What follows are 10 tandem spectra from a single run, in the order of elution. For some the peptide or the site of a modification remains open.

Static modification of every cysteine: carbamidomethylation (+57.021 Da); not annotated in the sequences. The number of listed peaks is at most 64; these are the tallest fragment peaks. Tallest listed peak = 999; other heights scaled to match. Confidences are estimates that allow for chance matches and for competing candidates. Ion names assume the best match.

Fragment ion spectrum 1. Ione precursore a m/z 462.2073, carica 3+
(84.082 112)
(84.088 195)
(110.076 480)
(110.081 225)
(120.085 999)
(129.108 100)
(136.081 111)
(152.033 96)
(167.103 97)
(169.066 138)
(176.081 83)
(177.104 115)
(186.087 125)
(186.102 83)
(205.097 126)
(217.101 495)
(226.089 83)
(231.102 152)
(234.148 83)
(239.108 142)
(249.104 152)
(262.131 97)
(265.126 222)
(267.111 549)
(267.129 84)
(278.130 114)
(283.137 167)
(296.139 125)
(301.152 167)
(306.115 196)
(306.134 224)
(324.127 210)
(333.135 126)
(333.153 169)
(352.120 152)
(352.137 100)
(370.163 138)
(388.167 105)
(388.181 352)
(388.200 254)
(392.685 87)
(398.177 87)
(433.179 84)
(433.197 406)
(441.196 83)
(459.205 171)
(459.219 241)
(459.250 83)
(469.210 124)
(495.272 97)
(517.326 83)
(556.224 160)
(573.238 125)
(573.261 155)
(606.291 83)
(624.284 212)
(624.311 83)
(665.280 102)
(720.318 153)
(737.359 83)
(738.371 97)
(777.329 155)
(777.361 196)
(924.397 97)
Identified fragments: [(301.152, "y3"), (388.181, "y4"), (459.219, "y5"), (573.261, "y6"), (720.318, "y7"), (777.361, "y8"), (624.284, "y12++"), (267.111, "b2"), (324.127, "b3"), (231.102, "b4++"), (665.280, "b6"), (278.130, "y6-H2O++"), (306.115, "b3-H2O"), (296.139, "a3"), (84.082, "imm K-NH3")]
Best hit: HEGHFGFNASN[Ammonia-loss]GK (70%)

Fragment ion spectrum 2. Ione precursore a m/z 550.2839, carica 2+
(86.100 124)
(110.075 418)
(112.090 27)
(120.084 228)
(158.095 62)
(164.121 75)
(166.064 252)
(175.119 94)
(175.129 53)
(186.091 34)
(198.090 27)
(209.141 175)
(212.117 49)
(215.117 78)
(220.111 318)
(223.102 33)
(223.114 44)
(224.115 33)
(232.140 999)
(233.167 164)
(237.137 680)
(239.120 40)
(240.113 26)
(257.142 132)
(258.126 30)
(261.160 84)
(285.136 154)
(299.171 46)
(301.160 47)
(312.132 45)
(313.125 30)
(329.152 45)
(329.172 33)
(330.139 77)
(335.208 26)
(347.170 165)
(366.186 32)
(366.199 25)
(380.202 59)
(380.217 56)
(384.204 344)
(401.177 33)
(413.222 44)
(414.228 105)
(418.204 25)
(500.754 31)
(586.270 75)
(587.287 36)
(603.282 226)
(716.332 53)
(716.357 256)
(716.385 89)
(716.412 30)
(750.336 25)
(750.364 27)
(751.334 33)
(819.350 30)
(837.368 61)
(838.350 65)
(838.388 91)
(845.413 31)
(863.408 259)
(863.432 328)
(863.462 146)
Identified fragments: [(175.119, "y1"), (232.140, "y2"), (347.170, "y3"), (418.204, "y4"), (603.282, "y6"), (716.357, "y7"), (863.432, "y8"), (500.754, "y9++"), (237.137, "b2"), (384.204, "b3"), (158.095, "y1-NH3"), (215.117, "y2-NH3"), (330.139, "y3-NH3"), (401.177, "y4-NH3"), (366.186, "b3-H2O"), (209.141, "a2"), (261.160, "internal FL"), (285.136, "internal HF"), (299.171, "internal LGQ")]
Best hit: VHFLGQAN[Deamidated]GR (99%)
Modifications: deamidation on N8; Formula: C48H74N16O14; Theoretical neutral mass: 1098.5570 Da; Backbone bonds with an ion: 8 of 9; Order not fixed by the main ion series: G5-Q6

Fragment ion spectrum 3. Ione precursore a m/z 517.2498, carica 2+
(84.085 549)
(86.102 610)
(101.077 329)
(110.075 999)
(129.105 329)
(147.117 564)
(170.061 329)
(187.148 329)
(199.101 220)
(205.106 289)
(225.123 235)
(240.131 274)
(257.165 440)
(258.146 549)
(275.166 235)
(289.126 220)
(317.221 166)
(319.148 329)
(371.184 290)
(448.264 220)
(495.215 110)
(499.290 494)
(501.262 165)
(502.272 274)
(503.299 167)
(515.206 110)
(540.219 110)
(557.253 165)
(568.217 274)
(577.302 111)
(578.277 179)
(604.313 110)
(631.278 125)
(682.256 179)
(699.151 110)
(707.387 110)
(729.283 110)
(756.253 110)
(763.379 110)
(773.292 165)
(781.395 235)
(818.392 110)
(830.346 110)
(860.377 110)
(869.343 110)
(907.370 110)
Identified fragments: [(317.221, "y3"), (448.264, "y4"), (577.302, "y5"), (781.395, "y7"), (773.292, "b7"), (763.379, "y7-H2O"), (568.217, "b5-NH3")]
Best hit: HNGFEMGLK isolated at M+1 (65%); else HN[Deamidated]GFEMGLK (25%)
A deamidated peptide is hard to tell from a heavier isotope of the unmodified one.

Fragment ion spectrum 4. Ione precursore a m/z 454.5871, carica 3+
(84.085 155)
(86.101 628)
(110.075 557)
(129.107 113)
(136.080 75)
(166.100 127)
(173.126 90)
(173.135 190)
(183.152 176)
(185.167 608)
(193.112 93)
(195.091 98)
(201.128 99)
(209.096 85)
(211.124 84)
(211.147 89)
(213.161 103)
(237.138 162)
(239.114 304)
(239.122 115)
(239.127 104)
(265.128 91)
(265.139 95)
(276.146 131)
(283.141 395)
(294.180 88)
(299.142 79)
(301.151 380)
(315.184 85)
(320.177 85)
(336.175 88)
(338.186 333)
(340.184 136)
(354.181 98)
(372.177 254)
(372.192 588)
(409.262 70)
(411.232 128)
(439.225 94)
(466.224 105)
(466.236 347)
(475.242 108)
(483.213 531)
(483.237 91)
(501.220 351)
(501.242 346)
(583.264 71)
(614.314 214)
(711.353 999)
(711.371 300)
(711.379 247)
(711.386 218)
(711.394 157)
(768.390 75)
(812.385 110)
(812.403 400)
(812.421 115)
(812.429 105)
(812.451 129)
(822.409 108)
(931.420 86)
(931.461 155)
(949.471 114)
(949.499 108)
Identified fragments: [(301.151, "y3"), (372.192, "y4"), (501.220, "y5"), (614.314, "y6"), (711.371, "y7"), (812.421, "y8"), (949.471, "y9"), (475.242, "y9++"), (213.161, "b2"), (283.141, "y3-H2O"), (354.181, "y4-H2O"), (483.213, "y5-H2O"), (299.142, "y6-NH3++"), (931.461, "y9-H2O"), (466.236, "y9-H2O++"), (185.167, "a2"), (338.186, "internal TVH")]
Best hit: LVTVHTPIEAN[Ammonia-loss]GK (75%)

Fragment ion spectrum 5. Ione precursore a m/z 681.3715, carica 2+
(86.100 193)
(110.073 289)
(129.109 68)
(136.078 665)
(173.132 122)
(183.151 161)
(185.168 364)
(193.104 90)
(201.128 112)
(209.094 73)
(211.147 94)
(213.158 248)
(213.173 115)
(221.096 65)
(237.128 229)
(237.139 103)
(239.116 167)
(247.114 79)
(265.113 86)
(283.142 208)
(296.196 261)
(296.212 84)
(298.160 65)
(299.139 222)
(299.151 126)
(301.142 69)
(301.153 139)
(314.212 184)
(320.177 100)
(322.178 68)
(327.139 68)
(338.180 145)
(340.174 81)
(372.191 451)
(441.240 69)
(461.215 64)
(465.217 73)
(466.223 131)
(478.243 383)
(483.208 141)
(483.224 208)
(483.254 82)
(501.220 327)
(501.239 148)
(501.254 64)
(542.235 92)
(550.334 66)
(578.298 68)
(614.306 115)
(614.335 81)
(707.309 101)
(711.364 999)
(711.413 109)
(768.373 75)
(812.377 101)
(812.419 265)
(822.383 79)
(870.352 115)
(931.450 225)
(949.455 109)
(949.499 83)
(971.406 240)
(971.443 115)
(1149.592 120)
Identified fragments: [(301.153, "y3"), (372.191, "y4"), (501.239, "y5"), (614.306, "y6"), (711.364, "y7"), (812.419, "y8"), (1149.592, "y11"), (213.158, "b2"), (314.212, "b3"), (550.334, "b5"), (283.142, "y3-H2O"), (483.224, "y5-H2O"), (299.151, "y6-NH3++"), (931.450, "y9-H2O"), (296.196, "b3-H2O"), (185.168, "a2"), (239.116, "internal HT"), (110.073, "imm H")]
Best hit: LVTVHTPIEAN[Ammonia-loss]GK (65%)

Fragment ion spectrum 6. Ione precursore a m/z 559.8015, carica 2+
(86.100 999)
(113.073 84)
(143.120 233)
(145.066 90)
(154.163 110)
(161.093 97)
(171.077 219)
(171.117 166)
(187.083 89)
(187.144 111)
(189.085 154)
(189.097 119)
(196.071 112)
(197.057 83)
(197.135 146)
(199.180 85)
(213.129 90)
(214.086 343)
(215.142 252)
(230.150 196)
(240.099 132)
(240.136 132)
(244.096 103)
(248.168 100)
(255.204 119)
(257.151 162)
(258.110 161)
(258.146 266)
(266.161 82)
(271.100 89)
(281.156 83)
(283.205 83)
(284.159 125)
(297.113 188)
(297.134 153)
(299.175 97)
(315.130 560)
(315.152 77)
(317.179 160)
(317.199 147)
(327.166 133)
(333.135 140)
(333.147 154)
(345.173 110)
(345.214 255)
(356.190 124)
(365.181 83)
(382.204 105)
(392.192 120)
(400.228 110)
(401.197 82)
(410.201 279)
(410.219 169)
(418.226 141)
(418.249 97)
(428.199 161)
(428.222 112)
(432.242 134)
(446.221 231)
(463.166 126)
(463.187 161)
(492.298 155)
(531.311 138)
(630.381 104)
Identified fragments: [(345.214, "y3"), (432.242, "y4"), (531.311, "y5"), (266.161, "y5++"), (630.381, "y6"), (230.150, "y2-H2O"), (257.151, "y5-H2O++"), (143.120, "a2")]
Best hit: LGADMVVSPTK isolated at M+1 (70%)

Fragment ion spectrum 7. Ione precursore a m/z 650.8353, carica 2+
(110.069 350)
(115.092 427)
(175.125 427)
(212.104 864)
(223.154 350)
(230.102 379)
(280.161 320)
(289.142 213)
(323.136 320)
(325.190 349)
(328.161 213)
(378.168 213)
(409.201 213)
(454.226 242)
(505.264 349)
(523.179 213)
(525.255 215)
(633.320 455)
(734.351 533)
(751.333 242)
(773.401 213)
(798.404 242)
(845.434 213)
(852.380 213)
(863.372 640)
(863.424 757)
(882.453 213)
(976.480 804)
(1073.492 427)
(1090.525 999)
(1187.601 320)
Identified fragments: [(505.264, "y4"), (633.320, "y5"), (734.351, "y6"), (863.424, "y7"), (976.480, "y8"), (1090.525, "y9"), (1187.601, "y10"), (325.190, "b3"), (1073.492, "y9-NH3")]
Best hit: IPNLETQQAMR (50%); else IPNIETQQAMR (50%)
Leucine and isoleucine cannot be told apart here.

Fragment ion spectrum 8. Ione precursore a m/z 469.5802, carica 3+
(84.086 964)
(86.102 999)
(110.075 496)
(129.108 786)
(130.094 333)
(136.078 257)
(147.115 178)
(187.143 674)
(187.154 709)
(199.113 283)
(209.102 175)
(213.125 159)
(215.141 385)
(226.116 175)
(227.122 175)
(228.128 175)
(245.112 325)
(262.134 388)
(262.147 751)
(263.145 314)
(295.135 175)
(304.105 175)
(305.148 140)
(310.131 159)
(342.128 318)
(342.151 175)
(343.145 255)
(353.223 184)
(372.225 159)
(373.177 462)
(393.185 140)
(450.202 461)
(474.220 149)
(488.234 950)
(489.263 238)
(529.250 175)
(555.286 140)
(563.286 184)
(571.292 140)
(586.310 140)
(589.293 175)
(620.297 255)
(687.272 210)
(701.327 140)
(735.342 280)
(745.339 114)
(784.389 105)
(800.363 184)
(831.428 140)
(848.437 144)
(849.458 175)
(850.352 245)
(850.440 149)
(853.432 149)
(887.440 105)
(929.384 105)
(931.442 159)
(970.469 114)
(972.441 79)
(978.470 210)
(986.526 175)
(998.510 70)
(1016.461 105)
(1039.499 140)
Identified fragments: [(147.115, "y1"), (262.147, "y2"), (393.185, "y3"), (450.202, "y4"), (563.286, "y5"), (735.342, "y7"), (850.352, "y8"), (978.470, "y9"), (215.141, "b2"), (245.112, "y2-NH3"), (187.143, "a2")]
Best hit: TLTIKDN[Deamidated]GIGMDK (95%)
Modifications: deamidation on N7; Formula: C59H103N15O22S; Theoretical neutral mass: 1405.7123 Da; Backbone bonds with an ion: 9 of 12; Order not fixed by the main ion series: T1-L2, T3-I4, N7-G8

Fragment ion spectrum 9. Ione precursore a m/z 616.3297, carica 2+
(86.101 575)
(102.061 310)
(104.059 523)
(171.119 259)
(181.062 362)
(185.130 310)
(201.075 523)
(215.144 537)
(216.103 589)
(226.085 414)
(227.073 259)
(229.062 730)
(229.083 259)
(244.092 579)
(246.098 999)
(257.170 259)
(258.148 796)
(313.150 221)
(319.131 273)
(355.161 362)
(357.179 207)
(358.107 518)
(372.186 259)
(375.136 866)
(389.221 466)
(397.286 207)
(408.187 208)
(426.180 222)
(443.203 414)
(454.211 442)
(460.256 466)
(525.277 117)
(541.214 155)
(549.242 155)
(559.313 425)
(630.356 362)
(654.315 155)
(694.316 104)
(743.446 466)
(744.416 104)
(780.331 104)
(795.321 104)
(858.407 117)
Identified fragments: [(389.221, "y3"), (460.256, "y4"), (559.313, "y5"), (630.356, "y6"), (743.446, "y7"), (375.136, "b3"), (258.148, "y2-NH3"), (372.186, "y3-NH3"), (229.062, "b2-NH3"), (358.107, "b3-NH3"), (654.315, "b6-H2O"), (357.179, "internal NEI"), (397.286, "internal IIAV")]
Best hit: MNEIIAVANQK isolated at M+1 (99%)
Modifications: none; Formula: C52H91N15O17S; Theoretical neutral mass: 1229.6438 Da; Backbone bonds with an ion: 6 of 10; Order not fixed by the main ion series: M1-E3, N9-K11

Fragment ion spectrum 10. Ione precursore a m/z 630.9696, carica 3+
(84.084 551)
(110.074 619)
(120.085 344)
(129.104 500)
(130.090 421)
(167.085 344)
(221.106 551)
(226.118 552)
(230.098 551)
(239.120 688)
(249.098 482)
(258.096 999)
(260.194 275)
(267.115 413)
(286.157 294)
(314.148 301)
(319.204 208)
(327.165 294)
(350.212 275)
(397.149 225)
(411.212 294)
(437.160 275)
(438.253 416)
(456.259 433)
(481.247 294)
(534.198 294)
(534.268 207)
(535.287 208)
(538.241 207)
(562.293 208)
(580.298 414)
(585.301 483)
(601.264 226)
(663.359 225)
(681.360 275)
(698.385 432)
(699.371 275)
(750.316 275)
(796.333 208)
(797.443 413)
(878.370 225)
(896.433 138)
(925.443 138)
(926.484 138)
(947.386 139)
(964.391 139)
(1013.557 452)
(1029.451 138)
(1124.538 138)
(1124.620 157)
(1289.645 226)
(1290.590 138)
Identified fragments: [(456.259, "y4"), (585.301, "y5"), (698.385, "y6"), (797.443, "y7"), (926.484, "y8"), (1289.645, "y11"), (878.370, "b7"), (438.253, "y4-H2O"), (681.360, "y6-NH3"), (1124.538, "y10-H2O"), (327.165, "b3-H2O"), (947.386, "b8-H2O"), (110.074, "imm H")]
Best hit: TN[Deamidated]KPCFESEVLEHTAK (80%)

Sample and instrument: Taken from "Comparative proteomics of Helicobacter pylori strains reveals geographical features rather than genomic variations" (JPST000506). The proteins underwent trypsin digestion.